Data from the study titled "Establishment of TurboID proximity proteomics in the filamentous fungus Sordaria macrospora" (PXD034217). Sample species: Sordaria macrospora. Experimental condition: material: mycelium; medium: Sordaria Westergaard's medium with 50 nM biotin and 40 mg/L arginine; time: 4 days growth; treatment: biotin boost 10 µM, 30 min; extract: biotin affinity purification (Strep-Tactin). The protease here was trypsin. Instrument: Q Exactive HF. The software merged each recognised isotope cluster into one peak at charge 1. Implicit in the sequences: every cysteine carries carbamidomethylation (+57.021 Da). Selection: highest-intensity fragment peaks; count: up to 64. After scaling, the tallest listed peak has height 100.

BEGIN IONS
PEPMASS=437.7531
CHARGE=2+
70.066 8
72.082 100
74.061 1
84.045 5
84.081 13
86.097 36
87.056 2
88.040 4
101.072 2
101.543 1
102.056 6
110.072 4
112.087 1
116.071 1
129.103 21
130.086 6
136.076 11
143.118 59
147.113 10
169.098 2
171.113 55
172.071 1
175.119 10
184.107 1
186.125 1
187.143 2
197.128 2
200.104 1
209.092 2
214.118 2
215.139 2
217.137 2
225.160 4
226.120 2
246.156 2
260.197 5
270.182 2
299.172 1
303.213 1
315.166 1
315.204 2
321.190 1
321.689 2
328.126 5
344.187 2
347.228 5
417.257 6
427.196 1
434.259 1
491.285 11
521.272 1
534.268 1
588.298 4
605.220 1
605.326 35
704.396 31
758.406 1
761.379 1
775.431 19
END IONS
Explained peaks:
m/z 147.113: y1
m/z 260.197: y2
m/z 347.228: y3
m/z 434.259: y4
m/z 491.285: y5
m/z 605.326: y6
m/z 704.396: y7
m/z 775.431: y8
m/z 171.113: b2
m/z 270.182: b3
m/z 129.103: y1-H2O
m/z 130.086: y1-NH3
m/z 588.298: y6-NH3
m/z 344.187: y7-NH3^2+
m/z 758.406: y8-NH3
m/z 143.118: a2
m/z 172.071: int NG
m/z 186.125: int VN-CO
m/z 214.118: int VN
m/z 72.082: Imm-V
m/z 84.081: Imm-K-NH3
m/z 86.097: Imm-L/I
m/z 87.056: Imm-N
Peptide matches:
  VAVNGSSIK (confidence 99%)
Monoisotopic mass: 873.4920 Da; Mass error: -0.4 ppm; Share of listed intensity explained: 81%; Bond coverage: 8 of 8; Species: Sordaria macrospora; Precursor neutral mass: 873.492 Da; Residues the ladder does not order: none